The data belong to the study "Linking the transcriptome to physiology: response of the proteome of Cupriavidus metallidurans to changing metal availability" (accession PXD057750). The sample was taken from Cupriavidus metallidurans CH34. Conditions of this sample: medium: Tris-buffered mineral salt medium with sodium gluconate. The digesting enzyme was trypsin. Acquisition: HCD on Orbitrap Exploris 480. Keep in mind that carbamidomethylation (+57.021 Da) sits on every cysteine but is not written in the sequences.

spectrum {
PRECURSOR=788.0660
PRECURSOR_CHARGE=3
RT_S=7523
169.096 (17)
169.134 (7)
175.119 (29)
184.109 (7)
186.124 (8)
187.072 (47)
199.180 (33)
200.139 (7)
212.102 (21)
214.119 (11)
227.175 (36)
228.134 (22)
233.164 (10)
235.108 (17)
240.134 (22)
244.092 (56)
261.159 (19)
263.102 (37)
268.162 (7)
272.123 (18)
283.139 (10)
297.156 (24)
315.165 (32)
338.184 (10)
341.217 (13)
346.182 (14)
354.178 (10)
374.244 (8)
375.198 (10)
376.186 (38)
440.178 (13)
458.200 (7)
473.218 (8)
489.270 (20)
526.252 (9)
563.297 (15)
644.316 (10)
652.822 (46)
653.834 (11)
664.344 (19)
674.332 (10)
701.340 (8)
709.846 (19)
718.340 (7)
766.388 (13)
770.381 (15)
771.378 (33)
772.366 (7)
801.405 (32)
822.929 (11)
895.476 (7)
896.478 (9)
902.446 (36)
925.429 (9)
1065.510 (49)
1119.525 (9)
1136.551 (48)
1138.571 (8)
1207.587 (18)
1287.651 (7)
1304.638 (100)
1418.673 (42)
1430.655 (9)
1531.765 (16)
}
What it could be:
#1 GEGVDFIIINPAAYTHTSVAMR (prob. 0.99)
Modifications: none
Elemental formula: C105H164N28O32S
Error: -1.1 ppm
Matched intensity: 79%
Bond coverage: 14 of 21
Taxon: Cupriavidus metallidurans
Stretches of unproven order: G1-E2, V4-I7, S18-M21
Interpreted peaks:
  175.119 y1+
  563.297 y5+
  664.344 y6+
  801.405 y7+
  902.446 y8+
  1065.510 y9+
  1136.551 y10+
  1207.587 y11+
  1304.638 y12+
  652.822 y12++
  1418.673 y13+
  709.846 y13++
  1531.765 y14+
  766.388 y14++
  822.929 y15++
  187.072 b2+
  244.092 b3+
  718.340 b7+
  1119.525 y10-NH3+
  644.316 y12-NH3++
  440.178 b5-H2O+
  1138.571 b11-NH3+
  169.096 internal PA
  184.109 internal NP-CO
  199.180 internal II-CO
  200.139 internal IN-CO
  212.102 internal NP
  227.175 internal II
  228.134 internal IN
  233.164 internal FI-CO
  235.108 internal AY
  240.134 internal PAA
  261.159 internal FI
  263.102 internal DF
  272.123 internal GVD
  283.139 internal NPA
  341.217 internal IIN
  354.178 internal NPAA
  374.244 internal FII
  376.186 internal DFI
  489.270 internal DFII